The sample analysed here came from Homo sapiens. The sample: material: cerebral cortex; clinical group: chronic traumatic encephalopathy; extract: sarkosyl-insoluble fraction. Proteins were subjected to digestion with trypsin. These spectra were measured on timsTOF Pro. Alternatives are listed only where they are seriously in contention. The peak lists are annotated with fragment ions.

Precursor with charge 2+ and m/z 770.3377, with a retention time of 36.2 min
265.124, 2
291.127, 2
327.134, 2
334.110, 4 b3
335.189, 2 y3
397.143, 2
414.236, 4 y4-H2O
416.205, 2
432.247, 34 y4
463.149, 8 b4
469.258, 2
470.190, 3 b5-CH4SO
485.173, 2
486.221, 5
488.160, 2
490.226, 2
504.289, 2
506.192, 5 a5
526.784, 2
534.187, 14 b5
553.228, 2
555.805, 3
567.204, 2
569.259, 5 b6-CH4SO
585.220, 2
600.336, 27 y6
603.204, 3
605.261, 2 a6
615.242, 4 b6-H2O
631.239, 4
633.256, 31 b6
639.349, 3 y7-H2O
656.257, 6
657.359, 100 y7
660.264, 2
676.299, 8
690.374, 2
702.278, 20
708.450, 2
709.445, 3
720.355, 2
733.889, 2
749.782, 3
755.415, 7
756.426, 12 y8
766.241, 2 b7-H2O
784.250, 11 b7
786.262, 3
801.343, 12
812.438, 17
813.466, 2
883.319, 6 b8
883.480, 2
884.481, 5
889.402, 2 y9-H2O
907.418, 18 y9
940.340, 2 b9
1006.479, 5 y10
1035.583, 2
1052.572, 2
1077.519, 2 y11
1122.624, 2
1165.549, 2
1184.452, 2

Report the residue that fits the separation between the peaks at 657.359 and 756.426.
The residue mass of valine (V) is 99.068, which matches the gap of 99.067.

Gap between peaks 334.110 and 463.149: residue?
The two peaks differ by 129.039; this matches glutamate (E), residue mass 129.043.

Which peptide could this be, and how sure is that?
M(ox)ADEAVC(triox)VGPAPTSK (confidence 90%)

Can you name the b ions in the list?
b3, b4, b5, b6, b7, b8 and b9.

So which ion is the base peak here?
The annotation at m/z 657.359 is y7, which stands for the last 7 residues (GPAPTSK), charge 1+.